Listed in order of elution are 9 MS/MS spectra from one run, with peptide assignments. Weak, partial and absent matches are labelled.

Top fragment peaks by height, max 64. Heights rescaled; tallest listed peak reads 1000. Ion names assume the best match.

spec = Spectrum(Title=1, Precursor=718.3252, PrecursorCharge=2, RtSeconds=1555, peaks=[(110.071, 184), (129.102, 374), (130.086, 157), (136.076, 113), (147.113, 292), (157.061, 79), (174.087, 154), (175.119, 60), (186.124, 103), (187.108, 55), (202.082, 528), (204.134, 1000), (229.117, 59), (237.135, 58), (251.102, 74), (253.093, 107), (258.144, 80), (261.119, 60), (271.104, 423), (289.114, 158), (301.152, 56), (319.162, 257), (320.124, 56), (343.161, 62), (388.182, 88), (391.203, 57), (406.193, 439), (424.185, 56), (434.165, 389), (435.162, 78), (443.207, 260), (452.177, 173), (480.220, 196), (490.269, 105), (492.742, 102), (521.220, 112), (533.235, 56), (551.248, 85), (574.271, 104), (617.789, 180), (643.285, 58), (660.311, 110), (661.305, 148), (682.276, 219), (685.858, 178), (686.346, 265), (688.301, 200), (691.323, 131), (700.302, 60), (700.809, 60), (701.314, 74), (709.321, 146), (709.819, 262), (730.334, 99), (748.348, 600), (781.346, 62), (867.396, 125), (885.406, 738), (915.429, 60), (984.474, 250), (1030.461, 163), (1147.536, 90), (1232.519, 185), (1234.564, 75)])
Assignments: 129.102 = y1-18 | 147.113 = y1 | 319.162 = y2 | 130.086 = y1-17 | 709.321 = parent-18^2 | 691.323 = y6 | 521.220 = y4 | 915.429 = b8 | 301.152 = y2-18
Suggested sequence: QKM(+15.99)PEDGLSDD(+57.02)K (confidence 20%); QKM(+15.99)PEDGLDSD(+57.02)K (confidence 5%); QKM(+15.99)PEDGLSDDK(+57.02) (confidence 5%); HKDGGYSEDKDGK (confidence 5%)

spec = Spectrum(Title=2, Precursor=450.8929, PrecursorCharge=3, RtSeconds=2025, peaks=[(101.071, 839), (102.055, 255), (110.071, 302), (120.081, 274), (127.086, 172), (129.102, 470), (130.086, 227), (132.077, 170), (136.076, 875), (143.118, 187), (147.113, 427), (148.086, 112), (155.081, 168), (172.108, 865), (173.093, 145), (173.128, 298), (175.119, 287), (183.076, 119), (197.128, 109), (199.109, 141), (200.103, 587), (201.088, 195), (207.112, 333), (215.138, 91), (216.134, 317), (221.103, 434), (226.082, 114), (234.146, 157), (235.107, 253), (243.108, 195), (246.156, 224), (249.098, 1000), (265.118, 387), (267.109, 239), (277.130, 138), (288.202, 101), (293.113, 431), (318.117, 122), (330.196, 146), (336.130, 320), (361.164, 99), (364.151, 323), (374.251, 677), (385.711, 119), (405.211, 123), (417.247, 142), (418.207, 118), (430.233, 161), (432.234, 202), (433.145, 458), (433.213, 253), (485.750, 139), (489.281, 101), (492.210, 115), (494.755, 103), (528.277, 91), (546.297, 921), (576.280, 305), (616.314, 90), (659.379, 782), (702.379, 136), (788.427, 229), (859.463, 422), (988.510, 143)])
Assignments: 546.297 = y5 | 136.076 = immonium Y | 172.108 = a2 | 101.071 = a1 | 659.379 = y6 | 374.251 = y3 | 200.103 = b2 | 129.102 = y1-18 | 293.113 = YE internal | 147.113 = y1 | 859.463 = y8 | 265.118 = YE-28 internal | 207.112 = AY-28 internal | 364.151 = AYE internal | 576.280 = y10^2 | 102.055 = immonium E | 235.107 = AY internal | 788.427 = y7 | 130.086 = y1-17 | 201.088 = EA internal | 430.233 = y8^2 | 330.196 = y6^2 | 173.093 = EA-28 internal | 988.510 = y9 | 485.750 = y9-18^2 | 183.076 = EA-18 internal | 385.711 = y7-18^2 | 492.210 = b4 | 494.755 = y9^2 | 489.281 = y4
Suggested sequence: (+57.02)-AAYEAELGDARK (confidence 70%)

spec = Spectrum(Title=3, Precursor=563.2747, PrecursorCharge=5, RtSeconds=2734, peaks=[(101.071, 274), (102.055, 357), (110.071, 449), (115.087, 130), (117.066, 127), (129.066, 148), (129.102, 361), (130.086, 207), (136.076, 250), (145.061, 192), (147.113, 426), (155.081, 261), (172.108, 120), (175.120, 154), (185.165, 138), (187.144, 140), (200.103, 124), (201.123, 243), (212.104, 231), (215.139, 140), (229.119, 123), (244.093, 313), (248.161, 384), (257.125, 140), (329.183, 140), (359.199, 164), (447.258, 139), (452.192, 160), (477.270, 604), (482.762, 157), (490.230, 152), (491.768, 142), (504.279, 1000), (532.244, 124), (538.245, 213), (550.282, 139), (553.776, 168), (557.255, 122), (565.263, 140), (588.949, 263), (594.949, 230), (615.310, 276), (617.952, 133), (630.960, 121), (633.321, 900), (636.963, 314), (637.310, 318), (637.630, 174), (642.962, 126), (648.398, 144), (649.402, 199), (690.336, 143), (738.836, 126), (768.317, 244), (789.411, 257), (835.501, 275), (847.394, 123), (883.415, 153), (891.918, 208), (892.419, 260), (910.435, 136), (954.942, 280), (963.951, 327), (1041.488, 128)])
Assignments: none
Suggested sequence: no confident match

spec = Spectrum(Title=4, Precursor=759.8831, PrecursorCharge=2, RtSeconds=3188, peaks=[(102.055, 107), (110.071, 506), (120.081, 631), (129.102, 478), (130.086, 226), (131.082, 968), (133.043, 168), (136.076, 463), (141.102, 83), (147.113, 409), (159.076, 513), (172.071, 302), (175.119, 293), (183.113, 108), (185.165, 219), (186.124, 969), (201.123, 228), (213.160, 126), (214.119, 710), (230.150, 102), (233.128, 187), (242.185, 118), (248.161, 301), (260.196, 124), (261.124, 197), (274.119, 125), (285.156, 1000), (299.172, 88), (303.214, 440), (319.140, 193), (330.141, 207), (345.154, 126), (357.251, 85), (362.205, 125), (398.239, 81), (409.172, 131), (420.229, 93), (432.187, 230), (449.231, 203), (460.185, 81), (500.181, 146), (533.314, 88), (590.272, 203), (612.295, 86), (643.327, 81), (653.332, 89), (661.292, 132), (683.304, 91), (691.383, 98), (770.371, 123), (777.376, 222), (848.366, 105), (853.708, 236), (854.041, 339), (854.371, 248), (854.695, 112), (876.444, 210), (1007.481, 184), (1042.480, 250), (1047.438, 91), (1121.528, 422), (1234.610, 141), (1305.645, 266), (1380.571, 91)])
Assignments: 285.156 = b3 | 186.124 = a2 | 214.119 = b2 | 303.214 = y2 | 1121.528 = y9 | 175.119 = y1 | 1305.645 = y11 | 777.376 = y6 | 876.444 = y7 | 1007.481 = y8 | 1234.610 = y10 | 102.055 = immonium E | 653.332 = y11^2 | 299.172 = AIN internal | 398.239 = b4 | 643.327 = b6
Suggested sequence: (+57.02)-GVAINMVTEEDKR (confidence 60%)

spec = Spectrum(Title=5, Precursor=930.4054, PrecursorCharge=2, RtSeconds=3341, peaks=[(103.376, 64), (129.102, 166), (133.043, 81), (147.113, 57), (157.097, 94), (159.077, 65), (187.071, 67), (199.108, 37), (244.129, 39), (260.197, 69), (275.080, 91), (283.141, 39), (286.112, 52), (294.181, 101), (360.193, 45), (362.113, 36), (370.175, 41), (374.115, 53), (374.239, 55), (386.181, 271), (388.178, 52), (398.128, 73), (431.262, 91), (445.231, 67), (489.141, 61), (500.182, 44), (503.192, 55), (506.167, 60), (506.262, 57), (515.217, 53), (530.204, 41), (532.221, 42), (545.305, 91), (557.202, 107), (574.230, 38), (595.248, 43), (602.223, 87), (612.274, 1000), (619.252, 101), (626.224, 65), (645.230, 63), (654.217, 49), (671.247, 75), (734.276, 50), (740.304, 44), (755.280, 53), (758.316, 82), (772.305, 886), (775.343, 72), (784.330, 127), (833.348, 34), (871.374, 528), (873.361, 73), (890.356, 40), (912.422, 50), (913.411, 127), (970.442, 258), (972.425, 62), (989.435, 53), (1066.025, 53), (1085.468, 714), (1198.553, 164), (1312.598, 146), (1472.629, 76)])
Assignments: 612.274 = y6 | 772.305 = y7 | 1085.468 = y10 | 871.374 = y8 | 386.181 = y4 | 970.442 = y9 | 129.102 = a2 | 1198.553 = y11 | 1312.598 = y12 | 157.097 = b2 | 275.080 = C(+57.02)N internal | 758.316 = b8-17 | 133.043 = immonium C(cam) | 1472.629 = y13 | 775.343 = b8 | 187.071 = EG internal | 159.077 = EG-28 internal | 645.230 = b7-17 | 503.192 = C(+57.02)NID internal | 989.435 = b10 | 515.217 = y5 | 755.280 = y7-17 | 388.178 = b5 | 595.248 = y6-17 | 370.175 = b5-18 | 530.204 = b6-18 | 283.141 = b4-18 | 244.129 = b3 | 362.113 = SC(+57.02)N internal
Suggested sequence: GVSGSC(+57.02)NIDVVC(+57.02)PEGD(-18.01)GR (confidence 85%)
From protein: Protease 1 (P15636)
Order not fixed by the main ion series: G1-V2, G4-S5, G15-R18

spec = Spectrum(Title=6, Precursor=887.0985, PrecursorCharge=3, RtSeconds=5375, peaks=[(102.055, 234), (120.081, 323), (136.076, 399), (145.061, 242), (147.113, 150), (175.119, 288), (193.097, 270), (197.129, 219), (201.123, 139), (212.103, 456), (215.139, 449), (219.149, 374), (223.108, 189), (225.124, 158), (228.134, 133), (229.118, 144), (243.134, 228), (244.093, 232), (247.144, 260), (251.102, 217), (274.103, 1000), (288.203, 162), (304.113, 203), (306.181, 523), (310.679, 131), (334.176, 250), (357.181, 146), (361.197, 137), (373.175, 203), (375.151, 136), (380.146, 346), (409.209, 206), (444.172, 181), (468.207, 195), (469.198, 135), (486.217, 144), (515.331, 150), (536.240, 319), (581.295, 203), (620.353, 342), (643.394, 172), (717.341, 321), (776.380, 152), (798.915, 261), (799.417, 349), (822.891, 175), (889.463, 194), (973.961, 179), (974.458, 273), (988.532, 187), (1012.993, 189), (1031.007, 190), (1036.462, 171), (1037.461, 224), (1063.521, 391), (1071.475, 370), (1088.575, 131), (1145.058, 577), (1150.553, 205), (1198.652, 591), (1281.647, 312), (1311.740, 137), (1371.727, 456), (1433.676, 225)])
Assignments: 215.139 = a2 | 799.417 = b7 | 974.458 = y16^2 | 102.055 = a1 | 243.134 = b2 | 581.295 = b5-18 | 468.207 = b4-18 | 889.463 = y7 | 1031.007 = y17^2 | 988.532 = y8 | 225.124 = b2-18 | 776.380 = y6 | 147.113 = y1 | 486.217 = b4 | 469.198 = b4-17
Suggested sequence: ELENLLSQEEEEN(+0.98)IVLEEENKK (confidence 60%); ELENLLSQ(+0.98)EEEENIVLEEENKK (confidence 25%)
The doubt is over which residue is modified.
From protein: Golgin subfamily B member 1 (GOLGB1, Q14789)

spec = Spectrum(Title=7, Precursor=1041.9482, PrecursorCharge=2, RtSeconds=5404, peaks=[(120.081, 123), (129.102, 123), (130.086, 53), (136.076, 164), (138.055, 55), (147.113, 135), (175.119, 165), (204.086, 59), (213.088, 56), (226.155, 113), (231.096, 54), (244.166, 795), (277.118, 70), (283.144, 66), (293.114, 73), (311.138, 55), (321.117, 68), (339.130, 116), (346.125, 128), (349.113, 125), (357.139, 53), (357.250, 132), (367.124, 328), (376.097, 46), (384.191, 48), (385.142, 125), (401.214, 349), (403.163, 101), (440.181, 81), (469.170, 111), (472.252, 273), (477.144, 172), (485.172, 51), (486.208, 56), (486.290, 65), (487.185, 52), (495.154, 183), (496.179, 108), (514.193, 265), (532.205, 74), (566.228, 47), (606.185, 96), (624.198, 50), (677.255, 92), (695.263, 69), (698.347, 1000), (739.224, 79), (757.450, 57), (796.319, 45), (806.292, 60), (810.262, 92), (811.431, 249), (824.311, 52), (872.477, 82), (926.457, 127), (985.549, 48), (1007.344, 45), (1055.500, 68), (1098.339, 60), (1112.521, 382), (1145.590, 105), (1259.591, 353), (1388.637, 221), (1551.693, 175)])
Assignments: 698.347 = y6 | 1112.521 = y10 | 1259.591 = y11 | 401.214 = y3 | 367.124 = b4-18 | 472.252 = y4 | 514.193 = b5-18 | 811.431 = y7 | 1388.637 = y12 | 1551.693 = y13 | 175.119 = y1 | 136.076 = immonium Y | 926.457 = y8 | 120.081 = immonium F | 403.163 = D(-18.01)GTF internal | 677.255 = b6-18 | 440.181 = FYE internal | 532.205 = b5 | 293.114 = YE internal | 277.118 = EF internal | 695.263 = b6 | 1055.500 = y9 | 283.144 = FY-28 internal | 806.292 = b7-18 | 311.138 = FY internal | 824.311 = b7 | 384.191 = y3-17 | 796.319 = a7
Suggested sequence: ED(-18.01)GTFYEFGEDIPEAPER (confidence 60%); EDGT(-18.01)FYEFGEDIPEAPER (confidence 15%); E(-18.01)DGTFYEFGEDIPEAPER (confidence 15%)
The doubt is over which residue is modified.
From protein: Asparagine--tRNA ligase, cytoplasmic (NARS1, O43776)

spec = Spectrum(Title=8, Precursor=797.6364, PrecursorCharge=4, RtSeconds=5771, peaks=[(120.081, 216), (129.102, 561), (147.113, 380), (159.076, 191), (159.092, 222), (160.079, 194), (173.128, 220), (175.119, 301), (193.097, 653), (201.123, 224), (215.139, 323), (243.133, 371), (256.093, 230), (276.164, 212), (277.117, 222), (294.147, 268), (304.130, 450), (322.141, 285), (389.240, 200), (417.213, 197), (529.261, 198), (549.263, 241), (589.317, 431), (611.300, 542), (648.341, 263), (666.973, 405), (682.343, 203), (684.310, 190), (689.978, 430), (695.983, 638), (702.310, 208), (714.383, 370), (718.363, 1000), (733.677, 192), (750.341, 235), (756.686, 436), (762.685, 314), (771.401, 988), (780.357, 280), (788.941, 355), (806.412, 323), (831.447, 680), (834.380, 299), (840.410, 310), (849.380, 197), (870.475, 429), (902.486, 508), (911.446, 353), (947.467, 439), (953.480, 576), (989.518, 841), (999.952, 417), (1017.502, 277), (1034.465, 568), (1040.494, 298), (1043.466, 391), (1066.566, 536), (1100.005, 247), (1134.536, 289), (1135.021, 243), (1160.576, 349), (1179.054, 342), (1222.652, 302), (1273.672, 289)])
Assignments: 718.363 = y6 | 989.518 = y9 | 831.447 = y7 | 695.983 = b18^3 | 1034.465 = b18-18^2 | 129.102 = y1-18 | 902.486 = y8 | 589.317 = y5 | 999.952 = b17^2 | 666.973 = b17^3 | 1043.466 = b18^2 | 147.113 = y1 | 1179.054 = b21^2 | 762.685 = b20^3 | 1134.536 = b20-18^2 | 1100.005 = b19^2 | 1135.021 = b20-17^2 | 750.341 = b13^2 | 389.240 = y3 | 733.677 = b19^3 | 684.310 = b12-17^2
Suggested sequence: KEEEGSAN(+0.98)RRPEDQELESLSAIEAELEK (confidence 75%)

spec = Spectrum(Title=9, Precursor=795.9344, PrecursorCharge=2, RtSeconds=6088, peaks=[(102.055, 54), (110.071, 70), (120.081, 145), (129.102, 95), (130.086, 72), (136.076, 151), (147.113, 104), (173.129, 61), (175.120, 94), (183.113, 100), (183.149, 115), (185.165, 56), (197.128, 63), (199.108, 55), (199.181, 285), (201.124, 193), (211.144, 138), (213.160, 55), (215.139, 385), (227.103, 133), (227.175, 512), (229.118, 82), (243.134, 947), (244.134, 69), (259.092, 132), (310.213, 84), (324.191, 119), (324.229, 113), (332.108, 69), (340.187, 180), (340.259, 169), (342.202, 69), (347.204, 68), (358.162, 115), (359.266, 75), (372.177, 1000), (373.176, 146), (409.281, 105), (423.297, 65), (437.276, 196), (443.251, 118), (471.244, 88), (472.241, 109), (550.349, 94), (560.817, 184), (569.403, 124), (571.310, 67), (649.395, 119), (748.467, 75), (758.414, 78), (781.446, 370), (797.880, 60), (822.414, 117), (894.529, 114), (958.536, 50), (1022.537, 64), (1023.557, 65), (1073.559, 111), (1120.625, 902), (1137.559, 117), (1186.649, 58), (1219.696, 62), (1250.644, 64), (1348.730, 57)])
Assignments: 372.177 = b3 | 243.134 = b2 | 1120.625 = y10 | 215.139 = a2 | 781.446 = y7 | 201.124 = EV-28 internal | 560.817 = y10^2 | 340.187 = PEL internal | 373.176 = y3 | 211.144 = LP internal | 227.103 = y2-17 | 259.092 = EE internal | 649.395 = PELPLV internal | 443.251 = a4 | 183.149 = LP-28 internal | 358.162 = EEV internal | 894.529 = y8 | 324.229 = LPL internal | 472.241 = y4 | 409.281 = PLVV internal | 147.113 = y1 | 129.102 = y1-18 | 471.244 = b4 | 310.213 = PLV internal | 229.118 = EV internal | 130.086 = y1-17 | 571.310 = y5 | 423.297 = LPLV internal | 197.128 = VP internal | 1219.696 = y11 | 1348.730 = y12 | 185.165 = LV-28 internal | 213.160 = LV internal | 102.055 = immonium E
Suggested sequence: IEEVPELPLVVED(-18.01)K (confidence 85%)
Order not fixed by the main ion series: I1-E2, P5-E6, P8-L9, E12-D13

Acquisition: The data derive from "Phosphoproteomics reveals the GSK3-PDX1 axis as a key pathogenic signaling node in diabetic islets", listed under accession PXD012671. Species in the dataset: Homo sapiens and Mus musculus. Conditions of this sample: material: pancreatic islets. The peptides come from proteins digested with trypsin. Mass spectrometer Q Exactive, fragmentation HCD.